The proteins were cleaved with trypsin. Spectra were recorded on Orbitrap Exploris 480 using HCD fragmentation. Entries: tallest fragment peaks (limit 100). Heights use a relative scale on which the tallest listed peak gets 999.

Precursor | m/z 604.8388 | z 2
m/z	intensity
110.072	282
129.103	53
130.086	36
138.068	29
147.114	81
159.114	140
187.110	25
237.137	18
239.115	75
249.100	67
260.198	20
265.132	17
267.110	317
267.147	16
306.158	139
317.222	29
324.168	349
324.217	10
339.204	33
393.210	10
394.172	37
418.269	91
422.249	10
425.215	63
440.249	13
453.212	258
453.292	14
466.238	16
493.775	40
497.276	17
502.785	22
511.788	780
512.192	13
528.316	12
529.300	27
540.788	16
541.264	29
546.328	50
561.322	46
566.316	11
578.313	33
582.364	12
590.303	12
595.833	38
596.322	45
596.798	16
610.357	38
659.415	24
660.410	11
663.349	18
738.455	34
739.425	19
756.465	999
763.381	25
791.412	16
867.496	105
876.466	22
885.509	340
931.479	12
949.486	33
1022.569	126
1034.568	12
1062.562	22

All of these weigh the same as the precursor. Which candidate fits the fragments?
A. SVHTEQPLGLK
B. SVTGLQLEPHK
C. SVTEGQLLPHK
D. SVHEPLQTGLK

It is D, SVHEPLQTGLK.

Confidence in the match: secure, 99%
Assigned peaks: 110.07 = immonium H | 129.10 = y1-H2O | 130.09 = y1-NH3 | 147.11 = y1 | 159.11 = a2 | 187.11 = b2 | 237.14 = int(VH) | 239.12 = int(HE-CO) | 249.10 = int(HE-H2O) | 260.20 = y2 | 267.11 = int(HE) | 306.16 = b3-H2O | 317.22 = y3 | 324.17 = b3 | 339.20 = int(PLQ) | 418.27 = y4 | 425.22 = a4 | 453.21 = b4 | 466.24 = b9-H2O++ | 497.28 = int(PLQTG) | 502.79 = y9-H2O++ | 511.79 = y9++ | 528.32 = y5-H2O | 529.30 = y5-NH3 | 546.33 = y5 | 561.32 = y10++ | 595.83 = prec-H2O++ | 596.32 = prec-NH3++ | 610.36 = int(PLQTGL) | 659.42 = y6 | 663.35 = b6 | 738.46 = y7-H2O | 756.47 = y7 | 791.41 = b7 | 867.50 = y8-H2O | 885.51 = y8 | 949.49 = b9 | 1022.57 = y9 | 1034.57 = a10 | 1062.56 = b10